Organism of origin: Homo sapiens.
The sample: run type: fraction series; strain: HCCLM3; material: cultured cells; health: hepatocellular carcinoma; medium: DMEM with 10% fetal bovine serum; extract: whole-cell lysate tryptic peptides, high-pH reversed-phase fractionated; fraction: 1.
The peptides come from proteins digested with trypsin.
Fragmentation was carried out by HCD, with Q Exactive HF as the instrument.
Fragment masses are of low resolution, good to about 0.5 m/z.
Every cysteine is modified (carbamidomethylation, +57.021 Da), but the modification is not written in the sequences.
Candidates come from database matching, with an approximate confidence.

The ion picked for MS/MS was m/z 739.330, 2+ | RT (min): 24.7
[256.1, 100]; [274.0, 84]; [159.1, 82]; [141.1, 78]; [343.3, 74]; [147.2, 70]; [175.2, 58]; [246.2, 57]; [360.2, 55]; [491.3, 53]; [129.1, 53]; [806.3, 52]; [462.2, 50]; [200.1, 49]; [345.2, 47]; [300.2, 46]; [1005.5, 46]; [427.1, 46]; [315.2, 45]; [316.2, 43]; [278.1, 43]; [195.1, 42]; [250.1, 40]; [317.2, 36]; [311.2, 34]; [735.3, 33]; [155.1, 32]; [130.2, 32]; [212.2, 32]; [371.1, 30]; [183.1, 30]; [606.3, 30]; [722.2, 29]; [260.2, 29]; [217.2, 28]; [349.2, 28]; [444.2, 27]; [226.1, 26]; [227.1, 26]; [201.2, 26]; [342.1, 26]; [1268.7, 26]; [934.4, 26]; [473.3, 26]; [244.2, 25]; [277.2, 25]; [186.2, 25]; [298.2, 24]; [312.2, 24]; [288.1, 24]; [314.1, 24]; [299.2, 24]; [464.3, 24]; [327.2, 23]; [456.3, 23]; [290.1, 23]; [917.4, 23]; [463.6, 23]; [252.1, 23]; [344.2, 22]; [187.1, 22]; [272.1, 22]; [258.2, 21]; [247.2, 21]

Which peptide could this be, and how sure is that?
* GTDAQAQAEDMNVK, probability 0.99

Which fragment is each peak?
[(256.1, "b3-H2O+"), (274.0, "b3+"), (159.1, "b2+"), (141.1, "b2-H2O+"), (147.2, "y1+"), (246.2, "y2+"), (360.2, "y3+"), (491.3, "y4+"), (129.1, "y1-H2O+"), (806.3, "y7+"), (345.2, "b4+"), (1005.5, "y9+"), (735.3, "y6+"), (606.3, "y5+"), (342.1, "y3-H2O+"), (934.4, "y8+"), (473.3, "b5+ or y4-H2O+"), (327.2, "b4-H2O+"), (456.3, "b5-NH3+"), (917.4, "y8-NH3+")]

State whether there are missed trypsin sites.
No site was missed.

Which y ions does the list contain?
y1, y2, y3, y4, y5, y6, y7, y8 and y9.

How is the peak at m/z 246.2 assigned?
m/z 246.2: y2+, the last 2 residues (VK), charge 1+.

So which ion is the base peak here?
At m/z 256.1: b3-H2O+, corresponding to the first 3 residues (GTD), charge 1+ after loss of water.